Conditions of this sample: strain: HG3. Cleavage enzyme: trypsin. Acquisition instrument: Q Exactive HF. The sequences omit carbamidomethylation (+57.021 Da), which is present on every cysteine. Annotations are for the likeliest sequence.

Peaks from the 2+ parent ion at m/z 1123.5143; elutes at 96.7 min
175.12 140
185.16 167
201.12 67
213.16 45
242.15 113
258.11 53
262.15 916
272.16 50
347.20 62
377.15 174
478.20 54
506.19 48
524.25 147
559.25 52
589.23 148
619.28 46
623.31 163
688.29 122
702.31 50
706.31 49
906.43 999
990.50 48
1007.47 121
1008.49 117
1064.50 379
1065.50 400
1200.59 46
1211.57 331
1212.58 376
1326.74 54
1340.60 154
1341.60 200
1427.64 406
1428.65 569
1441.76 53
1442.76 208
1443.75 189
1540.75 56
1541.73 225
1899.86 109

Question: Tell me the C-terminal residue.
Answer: Arginine, i.e. R.

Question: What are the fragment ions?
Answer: y1 = 175.12, b2 = 201.12, y2 = 262.15, internal FGGD = 377.15, y4 = 524.25, b6-H2O = 559.25, y5 = 623.31, b7-H2O = 688.29, b7 = 706.31, b9 = 906.43, y9 = 1007.47, y10 = 1064.50, y10 isotope = 1065.50, y11 = 1211.57, y11 isotope = 1212.58, b13 = 1340.60, b13 isotope = 1341.60, y13 = 1427.64, y13 isotope = 1428.65, y14 = 1540.75

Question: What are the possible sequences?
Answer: VTFGGDELSEFGTPGEVFDSR - 99%

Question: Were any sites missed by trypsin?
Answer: No site was missed.

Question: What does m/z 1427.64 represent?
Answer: The peak at m/z 1427.64 belongs to y13, i.e. the last 13 residues (SEFGTPGEVFDSR), charge 1+.

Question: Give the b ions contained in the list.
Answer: b2, b7, b9 and b13.